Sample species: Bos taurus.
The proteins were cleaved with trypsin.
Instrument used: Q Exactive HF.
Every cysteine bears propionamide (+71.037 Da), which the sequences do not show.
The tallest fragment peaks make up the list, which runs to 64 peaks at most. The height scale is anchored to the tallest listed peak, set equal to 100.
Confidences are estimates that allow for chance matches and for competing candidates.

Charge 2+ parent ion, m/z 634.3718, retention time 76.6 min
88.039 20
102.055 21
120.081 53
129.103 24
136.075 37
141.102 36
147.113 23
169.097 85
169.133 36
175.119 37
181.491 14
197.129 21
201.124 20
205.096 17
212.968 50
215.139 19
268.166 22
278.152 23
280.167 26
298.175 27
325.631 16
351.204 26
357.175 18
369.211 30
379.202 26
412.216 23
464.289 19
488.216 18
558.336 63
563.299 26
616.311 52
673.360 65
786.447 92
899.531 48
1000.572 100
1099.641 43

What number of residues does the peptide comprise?
Its length is 13 residues.

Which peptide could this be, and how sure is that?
{"APVTLLDAAGLAR": 0.99}

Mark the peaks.
88.039	imm. D
141.102	a2
169.097	b2
169.133	int. PV-CO
175.119	y1
197.129	int. PV
201.124	int. VT
215.139	int. TL
268.166	b3
280.167	int. PVT-H2O
298.175	int. PVT
351.204	b4-H2O
369.211	b4
464.289	b5-H2O
558.336	y6
673.360	y7
786.447	y8
899.531	y9
1000.572	y10
1099.641	y11

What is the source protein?
Protein phosphatase 1F (PPM1F, E1BF95), residues 113 to 125.

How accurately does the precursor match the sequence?
The expected m/z is 634.3721, making the error -0.4 ppm.

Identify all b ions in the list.
b2, b3 and b4.